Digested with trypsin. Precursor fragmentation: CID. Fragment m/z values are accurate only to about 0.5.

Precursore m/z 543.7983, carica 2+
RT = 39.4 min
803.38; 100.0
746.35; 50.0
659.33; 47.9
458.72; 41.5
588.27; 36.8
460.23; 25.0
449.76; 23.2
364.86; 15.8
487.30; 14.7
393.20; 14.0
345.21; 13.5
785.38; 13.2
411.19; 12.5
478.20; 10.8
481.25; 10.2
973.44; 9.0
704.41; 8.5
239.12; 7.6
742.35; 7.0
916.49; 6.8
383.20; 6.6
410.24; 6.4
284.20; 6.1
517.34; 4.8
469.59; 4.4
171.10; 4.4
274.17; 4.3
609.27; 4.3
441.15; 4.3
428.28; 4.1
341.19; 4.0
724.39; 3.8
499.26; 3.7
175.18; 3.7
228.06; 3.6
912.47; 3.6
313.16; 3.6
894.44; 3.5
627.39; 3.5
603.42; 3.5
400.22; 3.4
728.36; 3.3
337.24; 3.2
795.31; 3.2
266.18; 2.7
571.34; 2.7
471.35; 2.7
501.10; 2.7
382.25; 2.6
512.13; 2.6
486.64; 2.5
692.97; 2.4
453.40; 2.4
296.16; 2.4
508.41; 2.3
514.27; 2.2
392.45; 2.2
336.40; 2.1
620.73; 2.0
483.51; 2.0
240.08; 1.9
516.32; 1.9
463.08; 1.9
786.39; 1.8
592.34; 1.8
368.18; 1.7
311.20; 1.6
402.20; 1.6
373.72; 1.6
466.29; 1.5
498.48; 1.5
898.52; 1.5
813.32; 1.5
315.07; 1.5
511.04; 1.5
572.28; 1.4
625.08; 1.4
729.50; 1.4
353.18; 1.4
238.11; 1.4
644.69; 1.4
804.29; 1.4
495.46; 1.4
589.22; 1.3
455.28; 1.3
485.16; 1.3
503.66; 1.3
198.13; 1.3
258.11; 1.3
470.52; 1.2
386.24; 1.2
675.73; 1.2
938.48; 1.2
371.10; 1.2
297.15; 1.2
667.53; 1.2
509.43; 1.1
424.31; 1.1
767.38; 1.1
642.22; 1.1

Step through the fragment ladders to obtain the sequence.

The precursor at m/z 543.7983, charge 2+, has a neutral mass of 1085.582 Da.

y ions in order from the C-terminus, measured from water plus a proton (19.018):
y1 175.18: +156.16 = R
y2 274.17: +98.99 = V
y3 345.21: +71.04 = A
y4 460.23: +115.02 = D
y5 588.27: +128.04 = K/Q
y6 659.33: +71.06 = A
y7 746.35: +87.02 = S
y8 803.38: +57.03 = G
y9 916.49: +113.11 = L/I
y10 973.44: +56.95 = G
Delta mass, final y ion to intact peptide (MH+): 113.15 = L/I

b series, read from the N-terminus, beginning at a proton (1.007):
b2 171.10: +170.09 = a gap that could be A + V, or G + L/I
b3 284.20: +113.10 = L/I
b4 341.19: +56.99 = G
b5 428.28: +87.09 = S
b6 499.26: +70.98 = A
b7 627.39: +128.13 = K/Q
b8 742.35: +114.96 = D
b10 912.47: +170.12 = a gap that could be A + V, or G + L/I
Final b -> MH+ less water: 156.11 = R

Sequence matched: LGLGSAQDAVR (theoretical mass 1085.583 Da). The ladders do not distinguish L from I or K from Q.

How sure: 0.99
Fragment assignments: 175.18 y1+; 274.17 y2+; 345.21 y3+; 460.23 y4+; 588.27 y5+; 659.33 y6+; 746.35 y7+; 803.38 y8+; 916.49 y9+; 458.72 y9++; 973.44 y10+; 487.30 y10++; 171.10 b2+; 284.20 b3+; 341.19 b4+; 428.28 b5+; 499.26 b6+; 627.39 b7+; 742.35 b8+; 912.47 b10+; 571.34 y5-NH3+; 728.36 y7-H2O+; 364.86 y7-H2O++; 393.20 y8-H2O++; 449.76 y9-H2O++; 478.20 y10-H2O++; 266.18 b3-H2O+; 410.24 b5-H2O+; 411.19 b5-NH3+; 481.25 b6-H2O+; 609.27 b7-H2O+; 724.39 b8-H2O+; 795.31 b9-H2O+; 894.44 b10-H2O+; 313.16 a4+; 400.22 a5+; 785.38 y8-H2O+ or a9+; 589.22 y5+ isotope; 729.50 y7-H2O+ isotope; 804.29 y8+ isotope